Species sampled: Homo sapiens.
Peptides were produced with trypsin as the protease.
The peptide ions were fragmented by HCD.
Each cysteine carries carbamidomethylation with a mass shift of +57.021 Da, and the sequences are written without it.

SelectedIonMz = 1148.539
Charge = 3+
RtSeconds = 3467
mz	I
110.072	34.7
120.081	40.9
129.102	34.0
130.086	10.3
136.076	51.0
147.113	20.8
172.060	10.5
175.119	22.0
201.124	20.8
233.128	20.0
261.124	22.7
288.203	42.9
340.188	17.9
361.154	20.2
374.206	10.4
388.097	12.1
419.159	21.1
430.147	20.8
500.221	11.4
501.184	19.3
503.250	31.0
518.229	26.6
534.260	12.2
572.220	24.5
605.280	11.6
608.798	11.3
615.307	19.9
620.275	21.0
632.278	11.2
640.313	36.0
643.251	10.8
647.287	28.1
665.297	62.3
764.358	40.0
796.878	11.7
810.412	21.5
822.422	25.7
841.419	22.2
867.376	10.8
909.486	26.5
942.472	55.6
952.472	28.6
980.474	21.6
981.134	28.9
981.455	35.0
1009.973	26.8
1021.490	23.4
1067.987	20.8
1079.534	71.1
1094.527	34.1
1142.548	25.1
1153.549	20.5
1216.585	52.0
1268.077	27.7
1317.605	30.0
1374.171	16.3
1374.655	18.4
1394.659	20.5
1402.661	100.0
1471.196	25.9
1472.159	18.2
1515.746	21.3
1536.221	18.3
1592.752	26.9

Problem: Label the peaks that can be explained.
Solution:
175.119	y(1) +R
288.203	y(2) +L
841.419	y(6)
942.472	y(7) +T
1079.534	y(8) +H
1216.585	y(9) +H
608.798	y(9)++
1402.661	y(10) +W
1515.746	y(11) +I
822.422	y(12)++ +K
952.472	y(14)++ +ME
1009.973	y(15)++ +D
1268.077	y(19)++
1317.605	y(20)++ +V
1374.171	y(21)++ +I
1471.196	y(23)++ +HG
261.124	b(2) +YP
374.206	b(3) +I
503.250	b(4) +E
640.313	b(5) +H
810.412	b(7) +GI
909.486	b(8) +V
1021.490	b(17)++
233.128	a(2)
1142.548	parent-H2O+++
201.124	internal VT
340.188	internal PIE
110.072	Imm-H
120.081	Imm-F
136.076	Imm-Y

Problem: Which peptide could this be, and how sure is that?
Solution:
1. YPIEHGIVTNWDDMEKIWHHTFYNELR (confidence 90%)

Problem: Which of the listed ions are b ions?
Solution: b2, b3, b4, b5, b7, b8 and b17.

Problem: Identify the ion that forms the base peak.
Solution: Identity of m/z 1402.661: y(10) - the last 10 residues (WHHTFYNELR), charge 1+.